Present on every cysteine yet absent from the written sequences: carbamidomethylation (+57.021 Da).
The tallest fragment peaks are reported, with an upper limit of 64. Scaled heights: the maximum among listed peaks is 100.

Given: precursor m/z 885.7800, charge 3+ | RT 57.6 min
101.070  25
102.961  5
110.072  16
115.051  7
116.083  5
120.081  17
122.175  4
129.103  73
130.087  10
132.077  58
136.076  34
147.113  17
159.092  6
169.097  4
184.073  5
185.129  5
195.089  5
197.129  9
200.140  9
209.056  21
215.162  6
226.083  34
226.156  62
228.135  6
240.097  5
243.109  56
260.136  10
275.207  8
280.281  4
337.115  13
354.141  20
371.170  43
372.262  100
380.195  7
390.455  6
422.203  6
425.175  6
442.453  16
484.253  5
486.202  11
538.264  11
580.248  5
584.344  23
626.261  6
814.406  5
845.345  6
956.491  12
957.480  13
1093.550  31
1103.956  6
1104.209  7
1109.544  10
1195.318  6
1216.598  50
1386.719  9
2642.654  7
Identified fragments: 147.113 y1 +K; 275.207 y2 +K; 372.262 y3 +P; 584.344 y5 +PD; 1216.598 y10; 1386.719 y12 +GI; 243.109 b2 +NQ; 371.170 b3 +Q; 484.253 b4 +I; 129.103 y1-H2O; 130.087 y1-NH3; 226.083 b2-NH3; 354.141 b3-NH3; 538.264 b5-NH3; 185.129 IA internal; 195.089 HG internal; 226.156 PK internal; 486.202 PCEV internal; 101.070 immonium Q; 110.072 immonium H; 120.081 immonium F; 136.076 immonium Y
Putative peptide: NQQIAAYLTEHGIPCEVFPDPKK - 90%
PTMs: only the fixed ones
Theoretical neutral mass: 2654.3163 Da
Backbone bonds with an ion: 9 of 22
Protein: Histidine--tRNA ligase (hisS, A0AAE6M688)
Residues: 362-384
Neutral mass: 2654.318 Da
Order not shown by the fragments: N1-Q2, A5-H11, G12-I13, P14-F18, P19-D20

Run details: Recorded for this sample: material: cell pellet. The protease here was trypsin. Spectra from Q Exactive.